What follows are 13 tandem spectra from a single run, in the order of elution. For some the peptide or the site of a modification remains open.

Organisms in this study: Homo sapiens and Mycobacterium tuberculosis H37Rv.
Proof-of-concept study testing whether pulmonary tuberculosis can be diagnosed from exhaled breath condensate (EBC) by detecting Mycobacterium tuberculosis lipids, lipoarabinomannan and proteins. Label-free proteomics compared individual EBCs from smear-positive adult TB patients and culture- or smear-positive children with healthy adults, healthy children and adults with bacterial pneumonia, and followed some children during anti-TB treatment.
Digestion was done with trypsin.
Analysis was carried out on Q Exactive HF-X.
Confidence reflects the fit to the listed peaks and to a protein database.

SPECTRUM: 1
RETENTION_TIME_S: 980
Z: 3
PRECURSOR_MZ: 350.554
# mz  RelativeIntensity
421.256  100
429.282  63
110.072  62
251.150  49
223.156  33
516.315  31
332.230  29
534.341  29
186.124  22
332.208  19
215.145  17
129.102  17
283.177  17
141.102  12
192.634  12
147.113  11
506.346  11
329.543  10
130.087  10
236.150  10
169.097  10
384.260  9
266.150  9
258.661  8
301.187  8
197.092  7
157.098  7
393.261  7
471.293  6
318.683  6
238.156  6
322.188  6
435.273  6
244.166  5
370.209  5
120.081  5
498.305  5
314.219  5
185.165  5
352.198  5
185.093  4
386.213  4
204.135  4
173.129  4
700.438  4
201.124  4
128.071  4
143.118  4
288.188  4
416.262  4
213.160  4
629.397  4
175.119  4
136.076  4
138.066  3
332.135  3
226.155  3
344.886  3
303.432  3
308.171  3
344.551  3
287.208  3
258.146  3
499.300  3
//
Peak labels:
147.113,y1 +K
332.230,y2 +K(cam)
429.282,y3 +P
215.145,y3 2+
516.315,y4 +S
258.661,y4 2+
629.397,y5 +L
700.438,y6 +A
251.150,b2 +HL
421.256,b4 +VA
534.341,b5 +L
129.102,y1-H2O
130.087,y1-NH3
314.219,y2-H2O
498.305,y4-H2O
332.208,b3-H2O
223.156,a2
393.261,a4
506.346,a5
344.551,parent-H2O 3+
157.098,int. SP-CO
173.129,int. LS-CO
185.093,int. SP
185.165,int. LV-CO
201.124,int. LS
213.160,int. LV
283.177,int. PK(cam)
352.198,int. SPK(cam)-H2O
370.209,int. SPK(cam)
110.072,imm(H)
344.886,parent-H2O 3+ isotope
Sequence: HLVALSPK(cam)K - 0.75

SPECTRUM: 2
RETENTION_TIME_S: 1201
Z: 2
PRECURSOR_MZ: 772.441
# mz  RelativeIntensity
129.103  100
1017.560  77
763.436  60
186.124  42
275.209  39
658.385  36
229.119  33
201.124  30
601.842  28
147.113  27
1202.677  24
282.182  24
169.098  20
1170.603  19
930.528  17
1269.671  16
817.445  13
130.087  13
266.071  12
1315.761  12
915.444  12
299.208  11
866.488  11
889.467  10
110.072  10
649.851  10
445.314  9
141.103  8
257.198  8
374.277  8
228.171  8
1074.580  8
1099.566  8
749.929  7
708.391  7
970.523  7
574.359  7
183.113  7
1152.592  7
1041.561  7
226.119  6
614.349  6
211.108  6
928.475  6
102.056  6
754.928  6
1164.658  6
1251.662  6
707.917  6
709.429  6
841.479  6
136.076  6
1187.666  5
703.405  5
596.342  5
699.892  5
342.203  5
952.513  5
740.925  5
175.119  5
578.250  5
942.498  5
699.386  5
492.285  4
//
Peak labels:
147.113,y1 +K
275.209,y2 +K
374.277,y3 +V
445.314,y4 +A
574.359,y5 +E
703.405,y6 +E
817.445,y7 +N
930.528,y8 +L
1017.560,y9 +S
1202.677,y10 +K(cam)
601.842,y10 2+
1315.761,y11 +L
658.385,y11 2+
707.917,y12 2+ +V
229.119,b2 +EV
342.203,b3 +L
614.349,b5 +K(cam)S
841.479,b7 +LN
970.523,b8 +E
1099.566,b9 +E
1170.603,b10 +A
1269.671,b11 +V
699.386,b12 2+ +K
129.103,y1-H2O
130.087,y1-NH3
257.198,y2-H2O
211.108,b2-H2O
596.342,b5-H2O
709.429,b6-H2O
952.513,b8-H2O
1152.592,b10-H2O
1251.662,b11-H2O
102.056,a1
201.124,a2
763.436,parent-H2O 2+
228.171,int. VK
299.208,int. LK(cam)
699.892,b12 2+ isotope
Sequence: EVLK(cam)SLNEEAVKK - 0.75

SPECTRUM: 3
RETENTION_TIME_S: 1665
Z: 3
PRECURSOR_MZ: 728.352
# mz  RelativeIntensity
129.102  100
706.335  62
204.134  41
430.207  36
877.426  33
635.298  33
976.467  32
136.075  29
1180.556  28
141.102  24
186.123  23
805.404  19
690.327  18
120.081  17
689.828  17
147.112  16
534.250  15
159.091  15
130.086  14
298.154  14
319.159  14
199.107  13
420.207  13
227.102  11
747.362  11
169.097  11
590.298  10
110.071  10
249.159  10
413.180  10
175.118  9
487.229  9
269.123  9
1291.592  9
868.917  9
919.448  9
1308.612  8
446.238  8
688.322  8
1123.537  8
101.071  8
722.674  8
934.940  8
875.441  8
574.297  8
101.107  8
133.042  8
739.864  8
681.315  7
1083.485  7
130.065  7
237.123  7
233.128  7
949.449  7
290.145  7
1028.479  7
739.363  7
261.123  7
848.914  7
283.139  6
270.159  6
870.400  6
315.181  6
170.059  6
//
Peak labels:
147.112,y1 +K
204.134,y2 +G
319.159,y3 +D
420.207,y4 +T
534.250,y5 +N
635.298,y6 +T
706.335,y7 +A
805.404,y8 +V
919.448,y9 +N
976.467,y10 +G
1123.537,y11 +F
1180.556,y12 +G
1308.612,y13 +Q
747.362,y14 2+ +K(cam)
877.426,y16 2+ +PY
934.940,y17 2+ +D
315.181,b2 +KW
430.207,b3 +D
690.327,b5 +PY
875.441,b6 +K(cam)
689.828,b11 2+
739.363,b12 2+ +V
129.102,y1-H2O
130.086,y1-NH3
186.123,y2-H2O
688.322,y7-H2O
1291.592,y13-NH3
868.917,y16-NH3 2+
298.154,b2-NH3
413.180,b3-NH3
681.315,b11-NH3 2+
101.107,a1
722.674,parent-NH3 3+
233.128,int. PY-CO
261.123,int. PY
446.238,int. PYK(cam)
574.297,int. PYK(cam)Q
101.071,imm(Q)
120.081,imm(F)
136.075,imm(Y)
159.091,imm(W)
739.864,b12 2+ isotope
Sequence: KWDPYK(cam)QGFGNVATNTDGK - 0.90
Calculated monoisotopic mass: 2182.0443 Da; Matched intensity: 79%; Cleavages seen: 16 of 18; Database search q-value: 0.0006; Protein's organism: Homo sapiens

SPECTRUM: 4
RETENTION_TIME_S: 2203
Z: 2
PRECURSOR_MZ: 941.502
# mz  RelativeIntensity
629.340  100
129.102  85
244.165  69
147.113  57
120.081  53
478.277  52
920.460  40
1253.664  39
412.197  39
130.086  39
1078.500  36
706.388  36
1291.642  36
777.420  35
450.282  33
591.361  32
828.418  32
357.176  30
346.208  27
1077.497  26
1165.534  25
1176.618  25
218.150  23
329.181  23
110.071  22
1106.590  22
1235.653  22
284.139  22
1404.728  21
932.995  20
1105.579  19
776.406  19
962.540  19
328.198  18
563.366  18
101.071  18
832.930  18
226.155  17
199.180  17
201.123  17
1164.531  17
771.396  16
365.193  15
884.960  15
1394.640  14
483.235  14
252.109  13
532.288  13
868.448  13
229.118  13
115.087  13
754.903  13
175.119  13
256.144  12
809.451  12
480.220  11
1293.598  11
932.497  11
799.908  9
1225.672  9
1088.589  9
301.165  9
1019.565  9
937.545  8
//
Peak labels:
147.113,y1 +K
218.150,y2 +A
346.208,y3 +Q
532.288,y4 +W
629.340,y5 +P
776.406,y6 +F
920.460,y8 +GS
1105.579,y9 +K(cam)
1176.618,y10 +A
1291.642,y11 +D
1404.728,y12 +L
771.396,y13 2+ +H
799.908,y14 2+ +G
828.418,y15 2+ +G
884.960,y16 2+ +L
478.277,b5
591.361,b6 +L
706.388,b7 +D
777.420,b8 +A
962.540,b9 +K(cam)
1019.565,b10 +G
1106.590,b11 +S
1253.664,b12 +F
832.930,b15 2+ +PWQ
868.448,b16 2+ +A
129.102,y1-H2O
130.086,y1-NH3
201.123,y2-NH3
328.198,y3-H2O
329.181,y3-NH3
1088.589,b11-H2O
1235.653,b12-H2O
199.180,a2
450.282,a5
563.366,a6
1225.672,a12
932.497,parent-H2O 2+
932.995,parent-NH3 2+
229.118,int. LD
252.109,int. GGH
256.144,int. PW-CO
284.139,int. PW
365.193,int. LGGH
412.197,int. PWQ
483.235,int. PWQA
101.071,imm(Q)
110.071,imm(H)
120.081,imm(F)
Sequence: ILGGHLDAK(cam)GSFPWQAK - 0.90
Calculated monoisotopic mass: 1880.9897 Da; Matched intensity: 80%; Cleavages seen: 16 of 16; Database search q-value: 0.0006

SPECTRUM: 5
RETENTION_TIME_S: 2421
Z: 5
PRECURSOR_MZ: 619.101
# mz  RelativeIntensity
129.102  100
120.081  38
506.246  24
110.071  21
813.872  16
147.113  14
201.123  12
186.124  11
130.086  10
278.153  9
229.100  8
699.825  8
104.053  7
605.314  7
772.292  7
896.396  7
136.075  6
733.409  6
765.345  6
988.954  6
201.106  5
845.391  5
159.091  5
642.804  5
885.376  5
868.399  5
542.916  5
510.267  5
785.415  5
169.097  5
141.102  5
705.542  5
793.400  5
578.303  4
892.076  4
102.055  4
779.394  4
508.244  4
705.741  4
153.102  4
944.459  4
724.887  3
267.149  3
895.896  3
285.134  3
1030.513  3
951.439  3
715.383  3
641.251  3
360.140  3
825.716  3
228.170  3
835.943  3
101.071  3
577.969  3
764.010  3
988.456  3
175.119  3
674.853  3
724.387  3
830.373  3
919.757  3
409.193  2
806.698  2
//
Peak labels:
147.113,y1 +K
785.415,y7
779.394,y14 2+
835.943,y15 2+ +I
1030.513,y19 2+
641.251,b6
772.292,b7 +M
885.376,b8 +L
129.102,y1-H2O
130.086,y1-NH3
988.456,b18-NH3 2+
102.055,imm(E)
104.053,imm(M)
110.071,imm(H)
120.081,imm(F)
988.954,b18-NH3 2+ isotope
Sequence: TEHGSEMLFFGNAIEGK(cam)SNTVASLHTEK - 0.30

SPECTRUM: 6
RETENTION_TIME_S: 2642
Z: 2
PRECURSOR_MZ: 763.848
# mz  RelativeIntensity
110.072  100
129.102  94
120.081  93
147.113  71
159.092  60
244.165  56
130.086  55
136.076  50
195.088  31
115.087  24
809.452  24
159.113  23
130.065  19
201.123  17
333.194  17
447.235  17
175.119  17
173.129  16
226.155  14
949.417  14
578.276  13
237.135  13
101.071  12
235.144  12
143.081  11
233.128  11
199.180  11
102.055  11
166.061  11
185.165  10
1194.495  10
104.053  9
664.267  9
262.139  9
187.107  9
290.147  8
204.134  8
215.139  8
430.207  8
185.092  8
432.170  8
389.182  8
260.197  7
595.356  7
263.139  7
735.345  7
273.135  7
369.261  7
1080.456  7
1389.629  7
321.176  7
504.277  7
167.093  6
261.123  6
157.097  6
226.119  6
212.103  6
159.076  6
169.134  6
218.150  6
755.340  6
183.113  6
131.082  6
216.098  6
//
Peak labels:
147.113,y1 +K
333.194,y2 +W
447.235,y3 +N
578.276,y4 +M
1389.629,y12
195.088,b2 +HG
664.267,b7
949.417,b9 +VW
1080.456,b10 +M
1194.495,b11 +N
129.102,y1-H2O
130.086,y1-NH3
430.207,y3-NH3
167.093,a2
755.340,parent-NH3 2+
432.170,int. WMN
104.053,imm(M)
110.072,imm(H)
159.092,imm(W)
Sequence: HGTD(-h2o)DGVVWMNWK - 0.30 / HGTDD(-h2o)GVVWMNWK - 0.30 / HGT(-h2o)DDGVVWMNWK - 0.25
Positional isomers that this scan does not fully resolve.
Protein's organism: Homo sapiens

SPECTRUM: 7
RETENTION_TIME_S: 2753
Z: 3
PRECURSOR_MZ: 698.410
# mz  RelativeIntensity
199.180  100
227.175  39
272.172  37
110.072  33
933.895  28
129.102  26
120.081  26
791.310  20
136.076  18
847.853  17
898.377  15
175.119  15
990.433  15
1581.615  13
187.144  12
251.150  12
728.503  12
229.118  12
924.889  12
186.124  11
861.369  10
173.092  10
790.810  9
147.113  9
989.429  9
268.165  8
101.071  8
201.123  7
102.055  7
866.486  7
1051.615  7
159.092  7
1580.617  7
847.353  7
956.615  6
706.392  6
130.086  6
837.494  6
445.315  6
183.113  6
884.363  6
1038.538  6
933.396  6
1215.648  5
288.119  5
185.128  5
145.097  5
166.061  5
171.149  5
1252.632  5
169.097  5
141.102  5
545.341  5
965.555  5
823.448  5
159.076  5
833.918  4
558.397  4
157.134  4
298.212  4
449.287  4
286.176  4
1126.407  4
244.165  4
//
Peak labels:
147.113,y1 +K
445.315,y3 +K(cam)L
558.397,y4 +I
728.503,y6 +GL
956.615,y8 +DI
449.287,b4
823.448,b7 +PNY
1038.538,b9 +SQ
1252.632,b11 +VD
129.102,y1-H2O
130.086,y1-NH3
171.149,a2
101.071,imm(Q)
110.072,imm(H)
136.076,imm(Y)
Sequence: VVLHPNYSQVDIGLIK(cam)LK - 0.75

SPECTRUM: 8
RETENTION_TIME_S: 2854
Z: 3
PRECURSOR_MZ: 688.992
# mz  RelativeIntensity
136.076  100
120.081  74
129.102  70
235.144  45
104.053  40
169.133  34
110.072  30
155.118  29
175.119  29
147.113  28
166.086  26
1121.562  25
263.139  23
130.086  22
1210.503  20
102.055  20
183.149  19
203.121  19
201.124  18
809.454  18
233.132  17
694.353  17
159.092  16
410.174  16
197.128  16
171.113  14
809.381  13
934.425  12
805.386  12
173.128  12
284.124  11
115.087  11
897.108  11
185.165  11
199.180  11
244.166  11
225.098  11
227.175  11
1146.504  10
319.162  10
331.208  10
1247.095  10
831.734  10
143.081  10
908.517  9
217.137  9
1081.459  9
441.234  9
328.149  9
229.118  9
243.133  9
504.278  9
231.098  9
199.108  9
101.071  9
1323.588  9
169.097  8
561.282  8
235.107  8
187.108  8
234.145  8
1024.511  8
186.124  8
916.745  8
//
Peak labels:
147.113,y1 +K
319.162,y3 +GD
504.278,y4 +K(cam)
805.386,y6 +DW
934.425,y7 +E
1081.459,y8 +M(ox)
1210.503,y9 +E
1323.588,y10 +I
129.102,y1-H2O
130.086,y1-NH3
1146.504,y9-CH4SO
102.055,imm(E)
104.053,imm(M)
159.092,imm(W)
Sequence: MGPTELLIEM(ox)EDWK(cam)GDK - 0.70

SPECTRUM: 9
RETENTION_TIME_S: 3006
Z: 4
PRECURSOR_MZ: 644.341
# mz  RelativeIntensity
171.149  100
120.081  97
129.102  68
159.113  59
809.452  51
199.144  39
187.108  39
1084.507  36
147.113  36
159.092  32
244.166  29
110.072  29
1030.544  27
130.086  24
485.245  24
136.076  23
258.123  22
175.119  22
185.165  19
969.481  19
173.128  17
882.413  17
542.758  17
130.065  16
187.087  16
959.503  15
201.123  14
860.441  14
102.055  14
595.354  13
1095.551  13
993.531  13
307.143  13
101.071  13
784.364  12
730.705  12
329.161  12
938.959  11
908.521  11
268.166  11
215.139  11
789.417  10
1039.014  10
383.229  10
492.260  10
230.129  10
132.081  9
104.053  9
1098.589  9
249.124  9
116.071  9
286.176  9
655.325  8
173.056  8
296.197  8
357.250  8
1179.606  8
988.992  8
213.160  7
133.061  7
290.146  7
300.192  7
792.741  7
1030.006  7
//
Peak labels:
147.113,y1 +K
307.143,y2 +C(cam)
1084.507,y8
542.758,y8 2+
882.413,y13 2+
938.959,y14 2+ +L
1039.014,y16 2+ +TV
1095.551,y17 2+ +L
730.705,y17 3+
792.741,y19 3+ +SV
199.144,b2 +VV
286.176,b3 +S
129.102,y1-H2O
130.086,y1-NH3
1030.006,y16-H2O 2+
268.166,b3-H2O
171.149,a2
300.192,int. SVL
101.071,imm(Q)
102.055,imm(E)
110.072,imm(H)
136.076,imm(Y)
159.092,imm(W)
Sequence: VVSVLTVLHQDWLNGKEYK(cm)C(cam)K - 0.20 / VVSVLTVLHQDWLNGK(cm)EYKC(cam)K - 0.20
Positional isomers that this scan does not fully resolve.

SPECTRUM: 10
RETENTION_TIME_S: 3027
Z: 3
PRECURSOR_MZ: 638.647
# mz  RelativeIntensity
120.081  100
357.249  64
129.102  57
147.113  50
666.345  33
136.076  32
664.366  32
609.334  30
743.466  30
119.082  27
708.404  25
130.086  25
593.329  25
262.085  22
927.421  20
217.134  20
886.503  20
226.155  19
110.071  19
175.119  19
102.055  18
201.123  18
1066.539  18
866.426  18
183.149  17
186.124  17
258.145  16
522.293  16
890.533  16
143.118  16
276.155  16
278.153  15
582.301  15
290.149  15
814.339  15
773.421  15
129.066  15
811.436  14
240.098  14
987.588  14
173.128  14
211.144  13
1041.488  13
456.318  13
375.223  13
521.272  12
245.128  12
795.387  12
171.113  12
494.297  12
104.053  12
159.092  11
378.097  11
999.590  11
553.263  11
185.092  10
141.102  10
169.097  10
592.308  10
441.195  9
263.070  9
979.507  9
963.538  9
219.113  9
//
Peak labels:
147.113,y1 +K
276.155,y2 +E
375.223,y3 +V
522.293,y4 +F
593.329,y5 +A
664.366,y6 +A
811.436,y7 +F
1041.488,y9 +DD
129.102,y1-H2O
130.086,y1-NH3
258.145,y2-H2O
240.098,b2-H2O
609.334,b5-H2O
708.404,b6-H2O
102.055,a1
290.149,int. FAA
378.097,int. M(ox)DD
104.053,imm(M)
120.081,imm(F)
Sequence: EQLK(cam)AVM(ox)DDFAAFVEK - 0.65

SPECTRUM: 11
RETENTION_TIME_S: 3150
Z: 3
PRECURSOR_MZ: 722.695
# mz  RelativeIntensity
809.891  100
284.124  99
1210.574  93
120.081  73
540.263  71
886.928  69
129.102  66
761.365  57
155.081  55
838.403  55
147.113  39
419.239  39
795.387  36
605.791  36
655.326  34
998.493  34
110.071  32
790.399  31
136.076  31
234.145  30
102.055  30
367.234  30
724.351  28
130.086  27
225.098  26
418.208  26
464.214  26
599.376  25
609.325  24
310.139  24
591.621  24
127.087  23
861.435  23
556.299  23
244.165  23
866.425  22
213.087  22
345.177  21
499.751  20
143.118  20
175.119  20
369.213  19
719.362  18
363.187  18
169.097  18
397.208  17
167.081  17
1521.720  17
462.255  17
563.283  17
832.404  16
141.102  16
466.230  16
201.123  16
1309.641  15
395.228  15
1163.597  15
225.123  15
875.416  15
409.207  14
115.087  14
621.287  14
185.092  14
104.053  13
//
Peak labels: nothing assigned
Sequence: no confident match

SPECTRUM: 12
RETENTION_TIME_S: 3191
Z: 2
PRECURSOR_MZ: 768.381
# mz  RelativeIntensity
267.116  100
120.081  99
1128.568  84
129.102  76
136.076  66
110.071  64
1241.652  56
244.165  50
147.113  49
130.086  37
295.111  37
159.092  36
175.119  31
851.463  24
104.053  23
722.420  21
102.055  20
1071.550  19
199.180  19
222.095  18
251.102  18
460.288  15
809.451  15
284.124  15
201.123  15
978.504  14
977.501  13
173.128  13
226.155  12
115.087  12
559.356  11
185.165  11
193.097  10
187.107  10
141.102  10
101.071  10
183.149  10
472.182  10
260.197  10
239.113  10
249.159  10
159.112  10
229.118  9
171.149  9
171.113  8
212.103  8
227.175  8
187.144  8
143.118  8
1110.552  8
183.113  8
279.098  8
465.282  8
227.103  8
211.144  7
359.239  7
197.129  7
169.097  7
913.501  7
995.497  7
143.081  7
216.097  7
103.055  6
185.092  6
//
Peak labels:
175.119,y1 +R
359.239,y3 +AI
460.288,y4 +T
559.356,y5 +V
722.420,y6 +Y
1071.550,y8 +YE(cam)
1128.568,y9 +G
1241.652,y10 +L
295.111,b2 +MY
1110.552,y9-H2O
267.116,a2
104.053,imm(M)
136.076,imm(Y)
Sequence: MYLGYE(cam)YVTAIR - 0.25

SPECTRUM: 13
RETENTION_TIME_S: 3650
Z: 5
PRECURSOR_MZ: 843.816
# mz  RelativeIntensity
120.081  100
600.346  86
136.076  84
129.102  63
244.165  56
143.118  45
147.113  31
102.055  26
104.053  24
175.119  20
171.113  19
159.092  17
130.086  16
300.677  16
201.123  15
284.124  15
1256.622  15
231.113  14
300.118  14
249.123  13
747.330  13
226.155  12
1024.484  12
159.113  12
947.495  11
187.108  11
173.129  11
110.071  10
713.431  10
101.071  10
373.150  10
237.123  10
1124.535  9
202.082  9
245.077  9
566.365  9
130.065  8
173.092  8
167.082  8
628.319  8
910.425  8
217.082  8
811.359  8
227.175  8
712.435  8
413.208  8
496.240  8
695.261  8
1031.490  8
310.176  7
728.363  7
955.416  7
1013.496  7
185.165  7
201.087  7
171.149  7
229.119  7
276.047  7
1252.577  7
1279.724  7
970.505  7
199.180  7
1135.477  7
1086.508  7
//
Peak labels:
175.119,y1 +R
600.346,y5
300.677,y5 2+
713.431,y6 +I
811.359,b7
910.425,b8 +V
1252.577,b11 +VNE
728.363,y13-NH3 2+
101.071,a1
102.055,imm(E)
110.071,imm(H)
136.076,imm(Y)
Sequence: QVKDN(-nh3)ENVVNEYSSELEKHQLYIDETVNSNIPTNLR - 0.10 / QVKDNEN(-nh3)VVNEYSSELEKHQLYIDETVNSNIPTNLR - 0.10 / QVKDNENVVN(-nh3)EYSSELEKHQLYIDETVNSNIPTNLR - 0.05
Positional isomers that this scan does not fully resolve.